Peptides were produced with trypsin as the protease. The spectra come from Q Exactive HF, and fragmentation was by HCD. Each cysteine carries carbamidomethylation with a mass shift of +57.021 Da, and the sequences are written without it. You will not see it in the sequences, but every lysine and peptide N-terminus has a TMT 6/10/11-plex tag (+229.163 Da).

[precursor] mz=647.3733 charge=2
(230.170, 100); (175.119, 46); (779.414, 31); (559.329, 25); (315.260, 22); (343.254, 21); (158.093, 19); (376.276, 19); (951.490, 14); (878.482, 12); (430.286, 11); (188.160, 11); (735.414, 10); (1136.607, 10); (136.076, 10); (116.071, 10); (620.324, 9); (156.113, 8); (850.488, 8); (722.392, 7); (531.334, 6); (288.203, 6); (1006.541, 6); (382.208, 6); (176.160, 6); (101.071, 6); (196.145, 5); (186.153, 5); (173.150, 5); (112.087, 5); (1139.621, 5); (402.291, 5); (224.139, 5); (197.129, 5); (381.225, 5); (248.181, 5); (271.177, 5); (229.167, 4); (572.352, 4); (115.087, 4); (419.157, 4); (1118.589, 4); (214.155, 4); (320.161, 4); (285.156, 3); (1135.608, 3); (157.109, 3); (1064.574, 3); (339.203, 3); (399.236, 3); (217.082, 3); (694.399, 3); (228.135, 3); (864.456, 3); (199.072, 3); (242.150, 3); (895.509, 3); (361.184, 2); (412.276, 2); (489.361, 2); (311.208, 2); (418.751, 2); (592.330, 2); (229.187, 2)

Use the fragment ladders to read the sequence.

Since the precursor at m/z 647.3733 has charge 2+, its neutral mass is 1292.732 Da.

y series, read from the C-terminus, beginning at water plus a proton (19.018):
y1 175.119: +156.101 = R
y2 288.203: +113.084 = L/I
y? 572.352: +284.149 = a gap (could be Q + R, in either order)
y? 735.414: +163.062 = Y
y? 864.456: +129.042 = E
y? 951.490: +87.034 = S
Last y ion to MH+: 342.25 = L/I with the terminal +229.16

b ladder, starting at 1.007 for a proton, read from the N-terminus:
b1 343.254: +342.247 = L/I with the terminal +229.16
b2 430.286: +87.032 = S
b3 559.329: +129.043 = E
b4 722.392: +163.063 = Y
b5 779.414: +57.022 = G
b6 878.482: +99.068 = V
b7 1006.541: +128.059 = Q
Subtract the last b ion from the whole peptide (MH+, less water): 269.19 = a gap (could be L/I + R, in either order)

The peptide comes out as LSEYGVQLR, calculated mass 1292.729 Da. The mass differences alone cannot distinguish L from I.

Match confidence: 99%
Ions assigned: {"immonium Q": 101.071, "immonium R-17": 112.087, "immonium Y": 136.076, "y1-18": 157.109, "y1-17": 158.093, "y1": 175.119, "int(SE-18)": 199.072, "int(QL-28)": 214.155, "int(SE)": 217.082, "int(VQ)": 228.135, "cleaved tag": 230.170, "int(QL)": 242.150, "y2-17": 271.177, "int(GVQ)": 285.156, "y2": 288.203, "a1": 315.260, "int(YGV)": 320.161, "b1": 343.254, "y3-17": 399.236, "a2": 402.291, "b2-18": 412.276, "b2": 430.286, "a3": 531.334, "b3": 559.329, "y5": 572.352, "a4": 694.399, "b4": 722.392, "y6": 735.414, "b5": 779.414, "a6": 850.488, "y7": 864.456, "b6": 878.482, "y8": 951.490, "b7": 1006.541}